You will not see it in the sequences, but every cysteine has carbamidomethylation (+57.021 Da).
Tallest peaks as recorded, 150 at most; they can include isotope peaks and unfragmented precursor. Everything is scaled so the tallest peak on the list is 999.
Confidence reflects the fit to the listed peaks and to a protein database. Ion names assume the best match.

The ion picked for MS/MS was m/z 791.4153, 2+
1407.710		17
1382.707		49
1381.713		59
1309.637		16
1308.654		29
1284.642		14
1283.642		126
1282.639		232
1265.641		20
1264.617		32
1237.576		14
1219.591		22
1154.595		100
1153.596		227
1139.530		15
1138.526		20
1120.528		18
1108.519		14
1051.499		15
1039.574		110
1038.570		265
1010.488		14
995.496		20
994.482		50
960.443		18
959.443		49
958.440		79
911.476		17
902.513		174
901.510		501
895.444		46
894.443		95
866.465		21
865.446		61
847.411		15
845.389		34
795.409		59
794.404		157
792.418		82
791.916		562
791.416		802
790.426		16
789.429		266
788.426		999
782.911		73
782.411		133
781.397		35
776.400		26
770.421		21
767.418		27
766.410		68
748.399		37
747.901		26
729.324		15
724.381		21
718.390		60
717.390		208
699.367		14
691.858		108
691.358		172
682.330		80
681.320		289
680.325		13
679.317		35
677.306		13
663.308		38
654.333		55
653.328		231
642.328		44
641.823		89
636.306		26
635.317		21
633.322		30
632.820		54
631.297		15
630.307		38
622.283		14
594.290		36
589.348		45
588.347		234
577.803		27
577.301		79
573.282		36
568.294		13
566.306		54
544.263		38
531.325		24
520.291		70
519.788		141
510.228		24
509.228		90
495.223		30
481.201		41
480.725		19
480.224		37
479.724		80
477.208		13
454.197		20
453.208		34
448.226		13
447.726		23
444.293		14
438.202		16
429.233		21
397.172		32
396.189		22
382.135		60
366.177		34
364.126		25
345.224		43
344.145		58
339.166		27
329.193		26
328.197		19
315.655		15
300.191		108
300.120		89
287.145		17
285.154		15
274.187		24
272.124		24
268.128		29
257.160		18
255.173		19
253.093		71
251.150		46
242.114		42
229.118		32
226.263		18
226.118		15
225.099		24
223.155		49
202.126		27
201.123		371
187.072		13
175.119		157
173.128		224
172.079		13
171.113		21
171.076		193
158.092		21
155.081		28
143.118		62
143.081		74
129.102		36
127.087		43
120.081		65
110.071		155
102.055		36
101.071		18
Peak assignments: 102.06: imm E, 110.07: imm H, 143.12: VA-CO internal, 158.09: y1-NH3, 171.11: VA internal, 173.13: a2, 175.12: y1, 187.07: EG internal, 201.12: b2, 202.13: b2+i, 223.16: HI-CO internal, 225.10: DH-CO internal, 229.12: VE internal, 251.15: HI internal, 253.09: DH internal, 257.16: y2-NH3, 274.19: y2, 300.19: b3, 328.20: y3-NH3, 344.15: VED internal, 345.22: y3, 364.13: EDH-H2O internal, 366.18: DHI internal, 382.14: EDH internal, 429.23: b4, 444.29: y4, 481.20: VEDH internal, 495.22: EDHI internal, 519.79: y10^2, 520.29: y10^2+i, 531.33: y5, 544.26: b5, 568.29: y11-H2O^2, 577.30: y11^2, 577.80: y11^2+i, 588.35: y6, 589.35: y6+i, 632.82: y12-H2O^2, 633.32: y12-H2O^2+i, 641.82: y12^2, 642.33: y12^2+i, 653.33: a6, 654.33: a6+i, 663.31: b6-H2O, 681.32: b6, 691.36: y13^2, 691.86: y13^2+i, 717.39: y7, 718.39: y7+i, 747.90: y14^2, 748.40: y14^2+i, 766.41: a7, 767.42: a7+i, 770.42: y8-H2O, 776.40: b7-H2O, 782.41: parent-H2O^2, 782.91: parent-H2O^2+i, 788.43: y8, 789.43: y8+i, 790.43: y8+2i, 791.42: parent^2, 791.92: parent^2+i, 792.42: parent^2+2i, 794.40: b7, 795.41: b7+i, 865.45: b8, 901.51: y9, 902.51: y9+i, 994.48: b9, 1038.57: y10, 1039.57: y10+i, 1051.50: b10, 1120.53: b11-H2O, 1153.60: y11, 1154.60: y11+i, 1219.59: b12-H2O, 1264.62: y12-H2O, 1282.64: y12, 1283.64: y12+i, 1284.64: y12+2i, 1308.65: b13, 1381.71: y13, 1382.71: y13+i, 1407.71: b14
Likeliest peptide: SLVEDHIAEGSVAVR
Probability correct: 99%
Next best: nothing close
Mods: none
Elemental formula: C67H112N20O24
Calculated mass: 1580.8158 Da
Share of listed intensity explained: 81%
Observed mass: 1580.816 Da

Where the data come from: The protein sample was treated with trypsin for digestion. Spectra were acquired on Orbitrap Exploris 480.